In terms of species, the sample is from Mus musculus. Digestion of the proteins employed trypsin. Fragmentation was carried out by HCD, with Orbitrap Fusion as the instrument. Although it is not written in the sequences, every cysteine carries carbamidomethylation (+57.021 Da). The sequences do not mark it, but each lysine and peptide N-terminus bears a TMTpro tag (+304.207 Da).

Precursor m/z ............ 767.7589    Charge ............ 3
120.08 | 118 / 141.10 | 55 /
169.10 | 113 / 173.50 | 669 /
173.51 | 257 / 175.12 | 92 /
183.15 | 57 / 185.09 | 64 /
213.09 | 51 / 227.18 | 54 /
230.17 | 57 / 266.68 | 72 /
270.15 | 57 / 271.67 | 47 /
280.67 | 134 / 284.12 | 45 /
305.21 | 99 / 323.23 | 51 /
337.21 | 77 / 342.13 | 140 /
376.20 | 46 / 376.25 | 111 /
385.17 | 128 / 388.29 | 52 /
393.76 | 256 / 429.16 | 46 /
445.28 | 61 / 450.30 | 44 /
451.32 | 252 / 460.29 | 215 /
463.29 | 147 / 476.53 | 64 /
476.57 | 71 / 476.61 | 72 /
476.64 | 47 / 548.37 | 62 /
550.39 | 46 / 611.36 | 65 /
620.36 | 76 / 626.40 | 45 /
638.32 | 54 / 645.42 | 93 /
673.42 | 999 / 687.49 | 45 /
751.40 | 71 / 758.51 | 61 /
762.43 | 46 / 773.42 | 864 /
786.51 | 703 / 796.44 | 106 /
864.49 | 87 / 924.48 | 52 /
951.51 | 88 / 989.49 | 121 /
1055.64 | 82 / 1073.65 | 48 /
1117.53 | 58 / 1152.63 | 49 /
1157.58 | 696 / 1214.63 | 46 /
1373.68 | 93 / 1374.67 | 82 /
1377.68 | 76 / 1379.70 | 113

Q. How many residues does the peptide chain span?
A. 20 residues long.

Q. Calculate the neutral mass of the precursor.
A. 2300.255 Da, i.e. (m/z − 1.00728) × 3.

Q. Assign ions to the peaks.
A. 141.10: AP-CO internal | 169.10: AP internal | 175.12: y1 | 185.09: SP internal | 213.09: DP internal | 227.18: LL internal | 270.15: PAT internal | 305.21: whole tag | 376.25: b1 | 385.17: PATD internal | 429.16: DPTD internal | 445.28: b2-H2O | 460.29: y4 | 463.29: b2 | 645.42: a4 | 673.42: b4 | 758.51: a5 | 773.42: y7 | 786.51: b5 | 989.49: y9 | 1055.64: b8-H2O | 1073.65: b8 | 1157.58: y11

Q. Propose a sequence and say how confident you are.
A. ASPLLLSSAPATDPTDAITR (confidence 0.99)

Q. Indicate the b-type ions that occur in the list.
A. b1, b2, b4, b5 and b8.

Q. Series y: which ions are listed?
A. y1, y4, y7, y9 and y11.

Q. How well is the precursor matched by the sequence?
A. Calc. m/z 767.7589, error 0.0 ppm.